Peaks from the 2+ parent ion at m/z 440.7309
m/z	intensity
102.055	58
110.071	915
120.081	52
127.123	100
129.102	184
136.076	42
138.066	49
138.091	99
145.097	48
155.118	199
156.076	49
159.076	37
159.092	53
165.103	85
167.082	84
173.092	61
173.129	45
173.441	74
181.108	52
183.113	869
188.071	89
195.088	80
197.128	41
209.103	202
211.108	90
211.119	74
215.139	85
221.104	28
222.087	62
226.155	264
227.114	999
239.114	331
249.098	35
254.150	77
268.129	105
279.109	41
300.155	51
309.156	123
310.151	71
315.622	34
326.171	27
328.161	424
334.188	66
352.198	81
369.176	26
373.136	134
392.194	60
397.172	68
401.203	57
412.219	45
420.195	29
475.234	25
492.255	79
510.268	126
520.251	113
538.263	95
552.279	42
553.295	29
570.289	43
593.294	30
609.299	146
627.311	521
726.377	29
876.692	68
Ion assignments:
156.08: y1
328.16: y3
570.29: y5
627.31: y6
412.22: y8^2
254.15: b3
553.30: b6
138.07: y1-H2O
239.11: y2-H2O
310.15: y3-H2O
552.28: y5-H2O
609.30: y6-H2O
129.10: a2
226.16: a3
300.16: int. GLE
102.06: E immonium
110.07: H immonium
ID: GVPGLEATH, probability 90%; or GPVGLEATH, probability 5%
These differ by one swap of neighbours.
Modifications: none
Formula: C38H61N11O13
Error: +2.5 ppm

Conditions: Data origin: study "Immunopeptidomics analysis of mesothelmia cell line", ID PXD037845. The biological material was derived from Homo sapiens. Peptides analyzed as is, no protease digest. Measurements were performed with Orbitrap Fusion as the instrument.